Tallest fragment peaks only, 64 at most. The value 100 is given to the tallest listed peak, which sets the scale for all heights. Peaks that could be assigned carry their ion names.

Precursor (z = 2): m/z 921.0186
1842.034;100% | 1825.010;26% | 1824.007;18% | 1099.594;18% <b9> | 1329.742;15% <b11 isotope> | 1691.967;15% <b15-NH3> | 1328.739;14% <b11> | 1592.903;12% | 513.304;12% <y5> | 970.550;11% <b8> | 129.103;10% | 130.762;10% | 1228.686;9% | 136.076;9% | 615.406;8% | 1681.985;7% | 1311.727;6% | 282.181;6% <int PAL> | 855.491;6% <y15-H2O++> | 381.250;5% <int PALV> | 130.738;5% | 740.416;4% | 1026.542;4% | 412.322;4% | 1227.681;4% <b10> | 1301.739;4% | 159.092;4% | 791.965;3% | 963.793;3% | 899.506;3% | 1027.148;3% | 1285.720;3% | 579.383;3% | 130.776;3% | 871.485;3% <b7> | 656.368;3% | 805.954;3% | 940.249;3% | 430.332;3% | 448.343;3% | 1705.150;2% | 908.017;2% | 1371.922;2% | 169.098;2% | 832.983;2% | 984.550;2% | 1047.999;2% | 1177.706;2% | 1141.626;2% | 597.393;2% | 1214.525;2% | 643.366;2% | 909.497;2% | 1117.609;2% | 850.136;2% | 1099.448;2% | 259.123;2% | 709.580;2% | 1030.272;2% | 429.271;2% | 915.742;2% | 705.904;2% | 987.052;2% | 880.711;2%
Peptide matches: {"[+42.0106]-AQFVRNLVEKTPALVN": 0.90}
Modifications: acetylation on the N-terminus
Elemental formula: C83H137N23O24
Error: +1.1 ppm
Bonds covered: 5 of 15
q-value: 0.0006
Observed mass: 1840.023 Da
Order not fixed by the main ion series: A1-L7, P12-N16

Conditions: The sample comes from Homo sapiens. The sample: strain: Fibro-iPSC; material: cells; treatment: untreated; extract: MHC class I immunoprecipitation (W6/32). Protease digestion: not performed. Spectrometer: Q Exactive HF.